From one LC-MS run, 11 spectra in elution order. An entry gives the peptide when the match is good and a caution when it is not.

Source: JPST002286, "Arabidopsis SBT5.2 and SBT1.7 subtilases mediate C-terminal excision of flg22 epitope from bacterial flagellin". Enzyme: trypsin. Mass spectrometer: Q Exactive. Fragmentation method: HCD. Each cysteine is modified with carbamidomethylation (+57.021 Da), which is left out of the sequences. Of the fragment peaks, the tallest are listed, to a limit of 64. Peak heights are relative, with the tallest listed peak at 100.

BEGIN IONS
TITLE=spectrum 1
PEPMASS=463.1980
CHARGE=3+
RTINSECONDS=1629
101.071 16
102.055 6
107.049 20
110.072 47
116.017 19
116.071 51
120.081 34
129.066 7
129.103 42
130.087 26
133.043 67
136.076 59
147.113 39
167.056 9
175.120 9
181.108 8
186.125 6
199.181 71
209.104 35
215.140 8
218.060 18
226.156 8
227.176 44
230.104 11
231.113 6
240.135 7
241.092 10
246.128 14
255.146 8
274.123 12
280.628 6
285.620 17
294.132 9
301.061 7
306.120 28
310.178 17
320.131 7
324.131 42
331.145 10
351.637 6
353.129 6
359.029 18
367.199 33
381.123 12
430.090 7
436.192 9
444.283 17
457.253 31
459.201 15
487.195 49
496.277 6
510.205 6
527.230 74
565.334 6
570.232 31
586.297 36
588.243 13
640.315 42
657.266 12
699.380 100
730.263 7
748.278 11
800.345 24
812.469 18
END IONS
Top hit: HADYTCLCGYK - almost certain
Error: +1.8 ppm
Intensity explained: 55%
Order not shown by the fragments: H1-A2
Peak annotations: 527.23 is y(4), 133.04 is imm C(cam), 136.08 is imm Y, 487.20 is b(4), 110.07 is imm H, 640.32 is y(5), 324.13 is b(3), 129.10 is y(1)-H2O, 147.11 is y(1), 209.10 is b(2), 367.20 is y(3), 570.23 is b(5)-H2O, 306.12 is b(3)-H2O, 130.09 is y(1)-NH3, 800.35 is y(6), 218.06 is int CG, 285.62 is b(5)-H2O^2+, 310.18 is y(2), 459.20 is a(4), 246.13 is int CL-CO, 588.24 is b(5), 381.12 is int CGY, 274.12 is int CL, 748.28 is b(6), 331.15 is int LCG, 181.11 is a(2), 730.26 is b(6)-H2O, 510.21 is y(4)-NH3

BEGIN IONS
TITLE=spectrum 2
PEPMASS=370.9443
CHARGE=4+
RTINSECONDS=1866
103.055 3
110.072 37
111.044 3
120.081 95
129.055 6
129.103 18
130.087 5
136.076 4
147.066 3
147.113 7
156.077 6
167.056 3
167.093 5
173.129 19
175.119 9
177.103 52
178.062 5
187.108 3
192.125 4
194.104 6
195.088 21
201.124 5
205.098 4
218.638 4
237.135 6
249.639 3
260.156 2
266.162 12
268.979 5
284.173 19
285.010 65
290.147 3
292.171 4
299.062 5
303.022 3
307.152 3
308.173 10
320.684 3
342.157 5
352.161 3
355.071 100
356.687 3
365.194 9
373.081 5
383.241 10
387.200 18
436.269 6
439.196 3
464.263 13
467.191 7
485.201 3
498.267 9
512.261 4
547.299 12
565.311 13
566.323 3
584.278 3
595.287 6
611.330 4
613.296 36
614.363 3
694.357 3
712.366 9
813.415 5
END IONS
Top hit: GFGHIGVTVDDVHK - almost certain
Error: +0.7 ppm
Intensity explained: 57%
Order not shown by the fragments: G1-F2, G3-I5, G6-V7
Peak annotations: 120.08 is imm F, 177.10 is a(2), 110.07 is imm H, 613.30 is y(5), 195.09 is int GH, 284.17 is y(2), 173.13 is int VT-CO, 129.10 is y(1)-H2O, 266.16 is y(2)-H2O, 308.17 is int GHI, 383.24 is y(3), 712.37 is y(6), 498.27 is y(4), 365.19 is int GHIG, 147.11 is y(1), 467.19 is int DDVH, 237.14 is int VH, 595.29 is y(5)-H2O, 201.12 is int VT, 167.09 is int GH-CO, 130.09 is y(1)-NH3, 813.42 is y(7), 342.16 is int FGH, 192.13 is y(3)^2+, 205.10 is b(2), 512.26 is b(5), 356.69 is y(6)^2+, 352.16 is int DVH, 307.15 is y(5)^2+, 694.36 is y(6)-H2O, 249.64 is y(4)^2+

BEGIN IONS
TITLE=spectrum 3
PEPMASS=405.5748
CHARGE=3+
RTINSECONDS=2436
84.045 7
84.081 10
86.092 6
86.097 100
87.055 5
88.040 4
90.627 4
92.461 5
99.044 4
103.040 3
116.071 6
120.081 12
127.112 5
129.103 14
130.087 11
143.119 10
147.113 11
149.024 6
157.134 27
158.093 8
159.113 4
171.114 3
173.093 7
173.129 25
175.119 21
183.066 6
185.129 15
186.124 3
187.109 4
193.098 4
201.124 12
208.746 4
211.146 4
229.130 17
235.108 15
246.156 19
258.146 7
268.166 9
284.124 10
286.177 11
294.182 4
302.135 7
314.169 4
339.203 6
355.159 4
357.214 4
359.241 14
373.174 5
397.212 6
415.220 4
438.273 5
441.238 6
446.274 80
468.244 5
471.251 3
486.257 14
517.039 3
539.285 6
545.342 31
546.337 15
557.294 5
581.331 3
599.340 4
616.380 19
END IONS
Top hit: LAETALAVSIAR - almost certain
Error: -0.4 ppm
Intensity explained: 71%
Order not shown by the fragments: L1-A2
Peak annotations: 86.10 is imm L/I, 446.27 is y(4), 545.34 is y(5), 157.13 is a(2), 173.13 is int SI-CO, 175.12 is y(1), 246.16 is y(2), 616.38 is y(6), 229.13 is y(2)-NH3, 185.13 is b(2), 486.26 is b(5), 359.24 is y(3), 201.12 is int SI, 286.18 is a(3), 143.12 is int AV-CO, 284.12 is int AET-H2O, 158.09 is y(1)-NH3, 258.15 is int AVS, 173.09 is int TA, 302.14 is int AET, 84.05 is imm E-H2O, 397.21 is b(4)-H2O, 468.24 is b(5)-H2O, 373.17 is int AETA, 159.11 is int VS-CO, 187.11 is int VS, 599.34 is b(6), 314.17 is b(3), 415.22 is b(4), 357.21 is int TALA, 171.11 is int AV, 581.33 is b(6)-H2O

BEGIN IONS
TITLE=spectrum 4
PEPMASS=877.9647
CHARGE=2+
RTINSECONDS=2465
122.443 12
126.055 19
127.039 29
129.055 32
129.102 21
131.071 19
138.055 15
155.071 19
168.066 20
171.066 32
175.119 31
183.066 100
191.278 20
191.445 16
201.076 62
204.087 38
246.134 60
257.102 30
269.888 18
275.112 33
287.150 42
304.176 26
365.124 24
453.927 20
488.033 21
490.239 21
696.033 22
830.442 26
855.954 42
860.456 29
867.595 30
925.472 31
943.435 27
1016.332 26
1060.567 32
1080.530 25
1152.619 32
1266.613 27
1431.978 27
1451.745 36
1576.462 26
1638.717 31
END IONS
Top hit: FRGEIGGISYGTQTLR - highly likely
Error: +2.1 ppm
Intensity explained: 22%
Order not shown by the fragments: F1-R2, G3-E4, G6-I8, S9-Y10, G11-L15
Peak annotations: 287.15 is b(2)-NH3, 1451.75 is y(14), 1152.62 is y(11), 175.12 is y(1), 925.47 is y(8), 830.44 is b(8), 304.18 is b(2), 1080.53 is b(10), 490.24 is b(4)

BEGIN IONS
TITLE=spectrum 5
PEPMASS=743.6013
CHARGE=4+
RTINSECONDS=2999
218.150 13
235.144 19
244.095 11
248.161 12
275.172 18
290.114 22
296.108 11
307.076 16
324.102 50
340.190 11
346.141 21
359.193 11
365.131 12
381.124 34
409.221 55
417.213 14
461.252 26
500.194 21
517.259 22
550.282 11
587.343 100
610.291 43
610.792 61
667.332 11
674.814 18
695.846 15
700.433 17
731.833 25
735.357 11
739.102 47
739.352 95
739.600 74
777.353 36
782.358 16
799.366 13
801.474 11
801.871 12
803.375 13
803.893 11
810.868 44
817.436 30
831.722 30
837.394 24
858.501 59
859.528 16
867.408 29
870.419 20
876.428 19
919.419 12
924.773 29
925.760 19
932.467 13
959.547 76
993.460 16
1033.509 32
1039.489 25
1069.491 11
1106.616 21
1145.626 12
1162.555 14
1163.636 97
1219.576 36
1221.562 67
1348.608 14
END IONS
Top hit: QAYVNYRDLDLGTNEGETDAREWGAK - almost certain
Error: +0.6 ppm
Intensity explained: 48%
Order not shown by the fragments: Q1-A2, N5-Y6, R7-D10, A20-E22, A25-K26
Peak annotations: 739.35 is b(6), 1221.56 is b(10)-NH3, 610.79 is b(10)-H2O^2+, 409.22 is y(7)^2+, 739.10 is p-H2O^4+, 810.87 is y(15)^2+, 610.29 is y(11)^2+, 1219.58 is y(11), 1033.51 is y(9), 817.44 is y(7), 867.41 is y(16)^2+, 924.77 is y(24)^3+, 461.25 is y(4), 731.83 is y(13)^2+, 837.39 is y(22)^3+, 517.26 is y(9)^2+, 346.14 is b(3)-NH3, 870.42 is y(23)^3+, 674.81 is y(12)^2+, 275.17 is y(3), 782.36 is y(14)^2+, 695.85 is b(12)-H2O^2+, 1162.56 is y(10), 1348.61 is y(12), 932.47 is y(8), 218.15 is y(2), 801.87 is y(15)-H2O^2+, 244.10 is int NE, 667.33 is b(11)-H2O^2+

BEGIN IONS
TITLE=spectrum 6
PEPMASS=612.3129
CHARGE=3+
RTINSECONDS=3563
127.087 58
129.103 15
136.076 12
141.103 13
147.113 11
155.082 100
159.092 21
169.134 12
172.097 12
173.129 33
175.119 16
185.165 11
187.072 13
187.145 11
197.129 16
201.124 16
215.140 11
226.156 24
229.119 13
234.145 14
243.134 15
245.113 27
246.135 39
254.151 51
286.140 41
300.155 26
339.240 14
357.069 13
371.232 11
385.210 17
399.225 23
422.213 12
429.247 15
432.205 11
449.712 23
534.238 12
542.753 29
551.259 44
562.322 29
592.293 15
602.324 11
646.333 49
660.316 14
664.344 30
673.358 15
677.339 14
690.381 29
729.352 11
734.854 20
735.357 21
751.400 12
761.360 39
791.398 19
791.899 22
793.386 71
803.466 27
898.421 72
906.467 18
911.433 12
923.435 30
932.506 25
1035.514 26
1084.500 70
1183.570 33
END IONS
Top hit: GPVIDAVVWHDGEVWR - almost certain
Error: +0.4 ppm
Intensity explained: 56%
Order not shown by the fragments: G1-P2, A6-V7, G12-W15
Peak annotations: 155.08 is b(2), 898.42 is y(7), 1084.50 is y(8), 127.09 is a(2), 254.15 is b(3), 646.33 is y(5), 286.14 is int DAV, 761.36 is y(6), 1183.57 is y(9), 542.75 is y(8)^2+, 300.16 is int IDA, 226.16 is a(3), 449.71 is y(7)^2+, 399.23 is int VIDA, 791.90 is y(13)^2+ iso1, 159.09 is imm W, 735.36 is y(12)^2+ iso1, 734.85 is y(12)^2+, 791.40 is y(13)^2+, 385.21 is int DAVV, 201.12 is int ID-CO, 175.12 is y(1), 197.13 is int PV, 592.29 is y(9)^2+, 677.34 is y(11)^2+, 187.07 is int DA, 229.12 is int ID, 534.24 is y(8)-NH3^2+, 169.13 is int PV-CO

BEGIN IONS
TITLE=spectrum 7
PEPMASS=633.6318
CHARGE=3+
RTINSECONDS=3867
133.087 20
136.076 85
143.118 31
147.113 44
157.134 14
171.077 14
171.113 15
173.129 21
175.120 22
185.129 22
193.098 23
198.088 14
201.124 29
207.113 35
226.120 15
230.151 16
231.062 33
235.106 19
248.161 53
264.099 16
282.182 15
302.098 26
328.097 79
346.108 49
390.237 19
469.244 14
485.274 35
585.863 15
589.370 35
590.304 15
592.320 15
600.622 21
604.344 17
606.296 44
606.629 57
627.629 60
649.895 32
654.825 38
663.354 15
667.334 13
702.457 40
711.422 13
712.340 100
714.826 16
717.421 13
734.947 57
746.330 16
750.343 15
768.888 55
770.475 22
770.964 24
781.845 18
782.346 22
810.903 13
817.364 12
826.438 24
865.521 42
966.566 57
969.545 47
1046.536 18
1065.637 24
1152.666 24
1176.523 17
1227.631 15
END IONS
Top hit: QSM[Oxidation]LDEIERDFEAATK - almost certain
Error: +0.4 ppm
Intensity explained: 29%
Order not shown by the fragments: Q1-M3, I7-E8, R9-E12
Peak annotations: 712.34 is y(12)^2+, 627.63 is p-H2O^3+, 768.89 is y(13)^2+, 248.16 is y(2), 346.11 is b(3)-NH3, 147.11 is y(1), 654.83 is y(11)^2+, 782.35 is b(13)-NH3^2+, 390.24 is y(4), 781.85 is b(13)-H2O^2+, 746.33 is b(12)-H2O^2+, 230.15 is y(2)-H2O, 590.30 is y(10)^2+, 198.09 is b(2)-H2O, 469.24 is y(8)^2+, 817.36 is b(14)-H2O^2+

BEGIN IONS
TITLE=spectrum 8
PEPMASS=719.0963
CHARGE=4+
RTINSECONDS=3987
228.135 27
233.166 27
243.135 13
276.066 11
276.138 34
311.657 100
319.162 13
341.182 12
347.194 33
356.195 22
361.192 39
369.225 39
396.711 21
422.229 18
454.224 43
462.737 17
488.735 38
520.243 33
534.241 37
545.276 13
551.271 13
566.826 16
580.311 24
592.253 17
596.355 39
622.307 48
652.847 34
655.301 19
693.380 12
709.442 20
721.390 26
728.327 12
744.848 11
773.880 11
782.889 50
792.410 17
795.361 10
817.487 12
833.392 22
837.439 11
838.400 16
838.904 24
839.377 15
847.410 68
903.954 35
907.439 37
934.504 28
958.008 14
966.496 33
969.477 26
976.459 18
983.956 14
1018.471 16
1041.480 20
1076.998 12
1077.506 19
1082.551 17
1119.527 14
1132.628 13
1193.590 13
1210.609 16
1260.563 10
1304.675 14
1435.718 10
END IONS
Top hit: RQHEAVADCLEEMGDTVDRLSNSLK - almost certain
Error: +4.1 ppm
Intensity explained: 54%
Order not shown by the fragments: R1-H3, G14-D15, T16-D18, R19-K25
Peak annotations: 311.66 is b(5)^2+, 847.41 is y(15)^2+, 782.89 is y(14)^2+, 622.31 is b(5), 454.22 is b(8)^2+, 361.19 is b(6)^2+, 534.24 is b(9)^2+, 907.44 is b(8), 903.95 is y(16)^2+, 276.14 is b(4)^2+, 652.85 is y(12)^2+, 838.90 is y(15)-NH3^2+, 396.71 is b(7)^2+, 1041.48 is y(18)^2+, 655.30 is b(11)^2+, 1077.51 is y(19)^2+ iso1, 422.23 is b(3), 792.41 is b(7), 838.40 is y(15)-H2O^2+, 566.83 is y(10)^2+, 1304.68 is y(12), 983.96 is y(17)^2+, 243.14 is int LE, 551.27 is b(4), 1132.63 is y(10), 817.49 is y(7), 1077.00 is y(19)^2+, 773.88 is y(14)-H2O^2+, 276.07 is int DC, 1435.72 is y(13)

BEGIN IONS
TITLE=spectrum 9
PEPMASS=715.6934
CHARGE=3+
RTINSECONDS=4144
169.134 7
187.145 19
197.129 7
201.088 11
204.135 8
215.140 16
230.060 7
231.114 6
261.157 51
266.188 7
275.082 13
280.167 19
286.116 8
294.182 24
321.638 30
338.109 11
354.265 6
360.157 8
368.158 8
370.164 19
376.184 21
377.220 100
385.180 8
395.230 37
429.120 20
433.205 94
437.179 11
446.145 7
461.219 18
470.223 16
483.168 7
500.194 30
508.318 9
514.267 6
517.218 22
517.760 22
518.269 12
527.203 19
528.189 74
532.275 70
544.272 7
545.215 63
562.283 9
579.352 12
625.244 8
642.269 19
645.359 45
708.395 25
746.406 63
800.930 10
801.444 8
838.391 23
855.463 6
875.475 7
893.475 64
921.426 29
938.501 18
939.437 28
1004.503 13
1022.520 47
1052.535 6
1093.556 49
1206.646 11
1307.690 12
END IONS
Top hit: CNGGGVPPVTLAEFTLVGDGGK - almost certain
Error: +0.5 ppm
Intensity explained: 71%
Order not shown by the fragments: C1-N2, P8-V9, G21-K22
Peak annotations: 433.21 is y(5), 528.19 is b(6)-NH3, 532.28 is y(6), 893.48 is y(9), 545.22 is b(6), 746.41 is y(8), 261.16 is y(3), 1093.56 is y(11), 1022.52 is y(10), 645.36 is y(7), 395.23 is int PPVT, 921.43 is b(10)-H2O, 939.44 is b(10), 294.18 is int VPP, 838.39 is b(9), 517.22 is a(6), 376.18 is y(4), 429.12 is b(5)-NH3, 642.27 is b(7), 187.15 is int TL-CO, 527.20 is b(6)-H2O, 215.14 is int TL, 1004.50 is y(10)-H2O, 275.08 is b(2), 579.35 is int PPVTLA, 1307.69 is y(13), 201.09 is int AE, 1206.65 is y(12), 800.93 is y(16)^2+, 508.32 is int PPVTL, 204.14 is y(2), 625.24 is b(7)-NH3, 286.12 is int NGGG, 169.13 is int VP-CO, 446.15 is b(5), 197.13 is int VP, 514.27 is y(6)-H2O

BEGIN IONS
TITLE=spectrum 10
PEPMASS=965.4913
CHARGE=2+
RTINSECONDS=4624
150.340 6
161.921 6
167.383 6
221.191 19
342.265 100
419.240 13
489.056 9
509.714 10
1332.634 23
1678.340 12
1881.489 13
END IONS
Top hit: VAVNTLGNGLYDFFPFR - about even
Peak annotations: 1332.63 is y(11), 419.24 is y(3)

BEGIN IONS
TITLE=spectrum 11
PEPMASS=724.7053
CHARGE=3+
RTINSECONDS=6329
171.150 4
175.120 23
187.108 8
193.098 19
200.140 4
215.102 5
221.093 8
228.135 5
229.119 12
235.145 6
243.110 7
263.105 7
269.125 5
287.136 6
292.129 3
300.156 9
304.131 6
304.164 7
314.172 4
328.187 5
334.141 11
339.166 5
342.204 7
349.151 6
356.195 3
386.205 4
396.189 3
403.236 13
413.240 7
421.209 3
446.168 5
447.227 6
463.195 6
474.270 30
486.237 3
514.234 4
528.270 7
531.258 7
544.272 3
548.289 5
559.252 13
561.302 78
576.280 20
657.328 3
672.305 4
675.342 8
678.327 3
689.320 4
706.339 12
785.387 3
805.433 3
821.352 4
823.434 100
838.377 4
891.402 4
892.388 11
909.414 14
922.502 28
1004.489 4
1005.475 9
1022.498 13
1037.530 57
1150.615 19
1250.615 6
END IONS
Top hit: GYQNLFDALLDVVYSAVER - almost certain
Error: +1.9 ppm
Intensity explained: 88%
Order not shown by the fragments: G1-Y2, F6-D7, V13-Y14
Peak annotations: 823.43 is y(7), 561.30 is y(5), 1037.53 is y(9), 474.27 is y(4), 922.50 is y(8), 175.12 is y(1), 576.28 is b(5), 193.10 is a(2), 1150.62 is y(10), 909.41 is b(8), 1022.50 is b(9), 559.25 is b(5)-NH3, 403.24 is y(3), 229.12 is int LD, 892.39 is b(8)-NH3, 334.14 is int FDA, 1005.48 is b(9)-NH3, 300.16 is int DAL, 187.11 is int DV-CO, 221.09 is b(2), 413.24 is int DALL, 304.16 is y(2), 243.11 is int QN, 342.20 is int LLD, 263.11 is int FD, 1250.62 is b(11), 349.15 is b(3), 287.14 is y(2)-NH3, 463.20 is b(4), 447.23 is int LFDA, 215.10 is int DV, 228.14 is int NL, 548.29 is a(5), 328.19 is int LDV, 446.17 is b(4)-NH3, 386.21 is y(3)-NH3, 838.38 is b(7), 891.40 is b(8)-H2O, 314.17 is int DVV, 821.35 is b(7)-NH3, 1004.49 is b(9)-H2O, 200.14 is int NL-CO, 356.20 is int QNL, 544.27 is y(5)-NH3, 421.21 is int VYSA, 292.13 is int YQ